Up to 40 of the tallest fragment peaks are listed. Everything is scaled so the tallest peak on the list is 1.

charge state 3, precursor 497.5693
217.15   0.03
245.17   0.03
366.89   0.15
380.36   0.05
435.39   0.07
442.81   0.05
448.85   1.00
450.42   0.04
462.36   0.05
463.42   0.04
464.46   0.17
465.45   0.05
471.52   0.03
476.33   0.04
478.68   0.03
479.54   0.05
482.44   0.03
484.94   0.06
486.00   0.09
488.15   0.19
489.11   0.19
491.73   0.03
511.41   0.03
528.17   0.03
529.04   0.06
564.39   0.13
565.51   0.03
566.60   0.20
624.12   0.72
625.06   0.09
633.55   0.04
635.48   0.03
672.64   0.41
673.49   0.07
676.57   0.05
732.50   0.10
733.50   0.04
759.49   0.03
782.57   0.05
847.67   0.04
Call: FPDGVKDPAEMER
Estimated confidence: very strong
Elemental formula: C64H99N17O22S | Calculated mass: 1489.6871 Da | Precursor error: -0.7 ppm | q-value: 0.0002 | Source protein: ribose-5-phosphate isomerase (SELMODRAFT_441314, D8RIH7) | Residues: 213-225 | Measured neutral mass: 1489.686 Da | Stretches of unproven order: G4-K6, M11-R13
Peak labels: {"435.39": "y3", "564.39": "y4", "635.48": "y5", "732.50": "y6", "366.89": "y6 2+", "847.67": "y7", "566.60": "y10 2+", "624.12": "y11 2+", "672.64": "y12 2+", "448.85": "y12 3+", "245.17": "b2", "759.49": "b7", "380.36": "b7 2+", "464.46": "b9 2+", "565.51": "y4 isotope", "733.50": "y6 isotope"}

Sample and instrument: Sample from Selaginella moellendorffii. The sample: run type: fraction series; material: green tissue; extract: native protein extract, size exclusion chromatography; fraction: SEC fraction 23. Digestion was done with trypsin. Spectra from Orbitrap Fusion Lumos. Expect fragment mass errors of up to 0.5 m/z.